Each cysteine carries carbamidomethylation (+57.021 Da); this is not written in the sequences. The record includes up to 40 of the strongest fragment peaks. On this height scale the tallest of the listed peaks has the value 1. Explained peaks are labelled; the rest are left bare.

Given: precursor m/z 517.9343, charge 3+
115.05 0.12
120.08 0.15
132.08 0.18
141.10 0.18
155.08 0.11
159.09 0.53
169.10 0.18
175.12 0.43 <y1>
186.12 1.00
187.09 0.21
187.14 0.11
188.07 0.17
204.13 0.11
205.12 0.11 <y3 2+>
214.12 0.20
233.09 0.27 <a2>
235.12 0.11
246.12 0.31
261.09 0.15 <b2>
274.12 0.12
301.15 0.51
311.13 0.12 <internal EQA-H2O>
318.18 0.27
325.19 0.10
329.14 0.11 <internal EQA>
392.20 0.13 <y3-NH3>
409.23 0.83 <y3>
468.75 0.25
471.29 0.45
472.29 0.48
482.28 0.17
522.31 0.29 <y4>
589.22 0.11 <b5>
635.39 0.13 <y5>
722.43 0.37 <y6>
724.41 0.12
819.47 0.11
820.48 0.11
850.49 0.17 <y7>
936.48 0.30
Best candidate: MEQAEIQSLLPHR
Est. probability: 99%
Molecular formula: C66H110N20O21S | Calculated mass: 1550.7875 Da | Bond coverage: 8 of 12 | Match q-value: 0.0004 | Taxon: Nitrospira moscoviensis | Measured neutral mass: 1550.781 Da

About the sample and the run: Derived from Nitrospira moscoviensis. Recorded for this sample: run type: fraction series; strain: M-1; genome: NZ_CP011801.1; material: cells; medium: NOB mineral salts medium with nitrite; setting: membrane bioreactor, steady state; extract: soluble protein fraction, high pH reversed-phase fractionated; fraction: high pH fraction 5. Peptides were generated by digestion with trypsin. The spectra were recorded on Q Exactive.